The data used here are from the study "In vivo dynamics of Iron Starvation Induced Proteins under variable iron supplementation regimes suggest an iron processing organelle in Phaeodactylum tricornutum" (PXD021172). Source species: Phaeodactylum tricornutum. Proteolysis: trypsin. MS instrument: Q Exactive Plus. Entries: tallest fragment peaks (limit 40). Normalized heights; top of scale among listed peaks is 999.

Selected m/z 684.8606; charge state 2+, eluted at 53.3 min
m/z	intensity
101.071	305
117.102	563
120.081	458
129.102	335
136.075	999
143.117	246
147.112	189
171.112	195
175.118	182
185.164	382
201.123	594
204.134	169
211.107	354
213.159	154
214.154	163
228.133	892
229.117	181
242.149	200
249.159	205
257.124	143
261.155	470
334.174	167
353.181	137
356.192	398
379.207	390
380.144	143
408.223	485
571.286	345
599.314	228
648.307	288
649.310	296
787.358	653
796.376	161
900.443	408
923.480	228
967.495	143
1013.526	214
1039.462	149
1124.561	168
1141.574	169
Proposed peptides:
- VQQLISEYFGGK (prob. 99%)
Calculated monoisotopic mass: 1367.7085 Da; Error: -1.4 ppm; Share of listed intensity explained: 64%; Bond coverage: 9 of 11; From protein: BiP (Q41074); Species: Phaeodactylum tricornutum; Measured neutral mass: 1367.707 Da; Order taken from the database: V1-Q2, S6-E7
Annotation:
y1+	147.112
y2+	204.134
y3+	261.155
y4+	408.223
y5+	571.286
y7+	787.358
y8+	900.443
y9+	1013.526
b2+	228.133
b3+	356.192
y1-H2O+	129.102
y10-NH3+	1124.561
b2-NH3+	211.107
int(IS)	201.123
int(QL-CO)	214.154
int(QL)	242.149
int(QQ)	257.124
int(SEY)	380.144
imm(Q)	101.071
imm(F)	120.081
imm(Y)	136.075